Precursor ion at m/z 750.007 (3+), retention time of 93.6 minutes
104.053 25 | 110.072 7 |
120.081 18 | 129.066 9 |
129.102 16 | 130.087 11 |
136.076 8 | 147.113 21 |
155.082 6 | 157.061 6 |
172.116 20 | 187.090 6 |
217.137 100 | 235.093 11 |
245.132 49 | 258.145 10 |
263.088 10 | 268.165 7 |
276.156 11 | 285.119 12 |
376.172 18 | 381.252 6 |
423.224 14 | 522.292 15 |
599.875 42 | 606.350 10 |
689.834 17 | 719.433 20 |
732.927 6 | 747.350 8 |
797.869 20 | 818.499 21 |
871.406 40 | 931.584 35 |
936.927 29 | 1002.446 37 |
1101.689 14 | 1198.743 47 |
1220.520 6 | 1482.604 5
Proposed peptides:
* MIMMFTDGGEDRVQDVFEK (very strong, 99%)
Matched intensity: 62% | Bonds covered: 10 of 18 | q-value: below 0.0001 | From protein: Voltage-dependent calcium channel subunit alpha-2/delta-2 (Cacna2d2, Q6PHS9) | Neutral mass: 2246.999 Da | Order taken from the database: M1-I2, G8-D15
Labelled peaks: 217.137 a2; 245.132 b2; 871.406 y15²⁺; 1002.446 y17²⁺; 936.927 y16²⁺; 104.053 imm. M; 147.113 y1; 797.869 y14²⁺; 376.172 b3; 120.081 imm. F; 689.834 y12²⁺; 129.102 y1-H2O; 522.292 y4; 423.224 y3; 235.093 int(MM-CO); 130.087 y1-NH3; 276.156 y2; 258.145 y2-H2O; 263.088 int(MM); 747.350 y13²⁺

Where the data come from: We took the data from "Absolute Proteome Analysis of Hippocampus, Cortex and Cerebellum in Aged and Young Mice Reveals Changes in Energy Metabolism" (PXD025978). The sample comes from Mus musculus. Recorded for this sample: strain: C57BL/10J; extract: SDS lysate, MED FASP LysC and trypsin digest. Protease: trypsin. Acquisition details: instrument Q Exactive HF, fragmentation HCD.